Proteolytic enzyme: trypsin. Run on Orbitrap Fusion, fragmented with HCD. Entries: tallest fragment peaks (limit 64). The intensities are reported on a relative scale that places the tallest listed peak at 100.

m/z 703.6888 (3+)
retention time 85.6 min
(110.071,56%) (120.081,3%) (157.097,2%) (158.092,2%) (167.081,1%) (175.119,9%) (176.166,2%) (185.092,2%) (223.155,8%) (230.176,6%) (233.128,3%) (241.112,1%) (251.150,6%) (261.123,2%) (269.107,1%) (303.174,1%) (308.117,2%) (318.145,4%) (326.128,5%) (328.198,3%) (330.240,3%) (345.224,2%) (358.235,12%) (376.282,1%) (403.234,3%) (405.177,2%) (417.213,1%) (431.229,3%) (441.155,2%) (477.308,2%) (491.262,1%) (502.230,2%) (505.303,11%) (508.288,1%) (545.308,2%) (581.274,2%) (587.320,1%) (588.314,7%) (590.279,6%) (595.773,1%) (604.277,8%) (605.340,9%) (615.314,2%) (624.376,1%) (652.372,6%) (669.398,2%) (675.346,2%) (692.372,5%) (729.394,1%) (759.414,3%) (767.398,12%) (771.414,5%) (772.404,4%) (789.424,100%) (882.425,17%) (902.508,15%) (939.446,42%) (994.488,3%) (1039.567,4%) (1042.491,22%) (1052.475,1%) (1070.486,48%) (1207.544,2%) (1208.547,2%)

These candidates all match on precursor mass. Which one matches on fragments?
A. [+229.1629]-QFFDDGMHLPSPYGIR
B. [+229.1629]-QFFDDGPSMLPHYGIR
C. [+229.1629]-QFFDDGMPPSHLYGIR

The answer is [+229.1629]-QFFDDGMHLPSPYGIR, option A. Count the b and y ions that match: 18 for A, 9 for B and 11 for C.

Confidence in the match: secure
Annotated peaks: imm H 110.071 | imm F 120.081 | int PS-CO 157.097 | y1-NH3 158.092 | int PS-H2O 167.081 | y1 175.119 | int PS 185.092 | int HL-CO 223.155 | int PY-CO 233.128 | int MH-CO 241.112 | int HL 251.150 | int PY 261.123 | int MH 269.107 | y5++ 303.174 | int PYG 318.145 | int GMH 326.128 | y3-NH3 328.198 | a1 330.240 | y3 345.224 | b1 358.235 | int SPYG 405.177 | int PYGI 431.229 | int DGMH 441.155 | a2 477.308 | y4-NH3 491.262 | int PSPYG 502.230 | b2 505.303 | y4 508.288 | y5-NH3 588.314 | b8++ 604.277 | y5 605.340 | int PSPYGI 615.314 | a3 624.376 | b3 652.372 | y6-NH3 675.346 | y6 692.372 | b4 767.398 | y7-H2O 771.414 | y7-NH3 772.404 | y7 789.424 | b5 882.425 | y8 902.508 | b6 939.446 | y9 1039.567 | a7 1042.491 | b7-H2O 1052.475 | b7 1070.486 | b8 1207.544 | b8 M+1 1208.547